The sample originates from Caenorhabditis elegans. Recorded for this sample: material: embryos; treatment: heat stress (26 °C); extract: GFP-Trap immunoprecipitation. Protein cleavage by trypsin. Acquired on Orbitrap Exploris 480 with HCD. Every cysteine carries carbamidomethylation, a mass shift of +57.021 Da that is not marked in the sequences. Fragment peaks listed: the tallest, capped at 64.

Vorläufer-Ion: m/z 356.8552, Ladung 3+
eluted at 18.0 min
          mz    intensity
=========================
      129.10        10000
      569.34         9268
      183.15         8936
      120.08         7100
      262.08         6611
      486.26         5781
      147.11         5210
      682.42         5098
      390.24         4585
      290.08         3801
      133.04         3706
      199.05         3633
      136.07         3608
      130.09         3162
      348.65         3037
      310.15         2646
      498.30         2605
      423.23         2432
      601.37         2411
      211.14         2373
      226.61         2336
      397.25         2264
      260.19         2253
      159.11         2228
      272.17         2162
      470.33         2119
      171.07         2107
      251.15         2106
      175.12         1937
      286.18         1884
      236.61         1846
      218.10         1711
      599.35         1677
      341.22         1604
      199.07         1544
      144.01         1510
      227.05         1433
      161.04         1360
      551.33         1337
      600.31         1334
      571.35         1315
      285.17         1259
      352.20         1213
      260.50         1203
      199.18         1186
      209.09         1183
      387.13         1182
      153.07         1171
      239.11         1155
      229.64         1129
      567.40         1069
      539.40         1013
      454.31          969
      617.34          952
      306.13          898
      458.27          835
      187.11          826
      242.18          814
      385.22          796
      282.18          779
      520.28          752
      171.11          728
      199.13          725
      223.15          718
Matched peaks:
129.10,y1-H2O
130.09,y1-NH3
133.04,a1
147.11,y1
199.13,y3++
242.18,y2-H2O
260.19,y2
260.50,y7+++
262.08,a2
282.18,internal PIA
285.17,y5++
290.08,b2
310.15,internal ATH
352.20,internal THL
387.13,b3
390.24,y7++
397.25,y3
423.23,internal IATH
498.30,y4
520.28,internal PIATH
551.33,y5-H2O
569.34,y5
682.42,y6
Top candidate: CEPIATHLK, very high
PTMs: only the fixed ones
Chemical formula: C46H77N13O14S
Calculated mass: 1067.5434 Da
Precursor mass error: +0.4 ppm
Matched intensity: 47%
Species: Caenorhabditis elegans
Order taken from the database: C1-E2